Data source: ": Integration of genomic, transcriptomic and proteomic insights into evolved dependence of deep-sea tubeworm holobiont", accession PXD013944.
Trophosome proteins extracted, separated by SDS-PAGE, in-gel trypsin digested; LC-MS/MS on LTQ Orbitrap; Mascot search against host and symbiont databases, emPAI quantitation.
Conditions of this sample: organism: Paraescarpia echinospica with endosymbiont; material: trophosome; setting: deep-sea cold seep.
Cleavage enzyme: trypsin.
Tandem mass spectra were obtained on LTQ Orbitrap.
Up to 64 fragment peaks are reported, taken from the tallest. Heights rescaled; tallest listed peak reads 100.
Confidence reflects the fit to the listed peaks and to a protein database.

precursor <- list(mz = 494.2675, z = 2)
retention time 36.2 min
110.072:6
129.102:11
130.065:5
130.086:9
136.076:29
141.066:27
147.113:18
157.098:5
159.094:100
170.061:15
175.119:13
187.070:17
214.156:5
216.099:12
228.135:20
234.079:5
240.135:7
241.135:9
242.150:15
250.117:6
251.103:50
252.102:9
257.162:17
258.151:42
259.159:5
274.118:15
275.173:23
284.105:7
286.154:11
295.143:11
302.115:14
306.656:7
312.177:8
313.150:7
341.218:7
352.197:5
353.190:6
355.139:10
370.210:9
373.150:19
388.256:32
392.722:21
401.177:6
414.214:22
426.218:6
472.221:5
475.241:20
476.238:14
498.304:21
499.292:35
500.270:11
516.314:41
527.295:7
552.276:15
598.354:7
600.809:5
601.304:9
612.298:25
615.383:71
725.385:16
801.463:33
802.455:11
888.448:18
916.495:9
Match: ADWVQIQK
Probability correct: 99%
Molecular formula: C45H70N12O13
Precursor error: +1.9 ppm
Explained intensity: 58%
Bond coverage: 7 of 7
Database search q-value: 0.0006
Observed mass: 986.520 Da
Order not fixed by the main ion series: none
Marked peaks:
  129.102 y1-H2O
  130.086 y1-NH3
  147.113 y1
  159.094 imm. W
  187.070 b2
  214.156 internal-QI-CO
  228.135 internal-VQ
  242.150 internal-QI
  257.162 y2-H2O
  274.118 internal-DW-CO
  275.173 y2
  286.154 internal-WV
  302.115 internal-DW
  341.218 internal-VQI
  355.139 b3-H2O
  370.210 internal-QIQ
  373.150 b3
  388.256 y3
  392.722 y6-NH3²⁺
  414.214 internal-WVQ
  472.221 b4
  498.304 y4-H2O
  499.292 y4-NH3
  516.314 y4
  527.295 internal-WVQI
  598.354 y5-NH3
  615.383 y5
  801.463 y6
  916.495 y7
Another precursor seems to contribute: NYPSQYLHYHR/3 at m/z 493.24, with y1 175.119, y2 312.177, y3 475.241, y4 612.298, y5 725.385, y6 888.448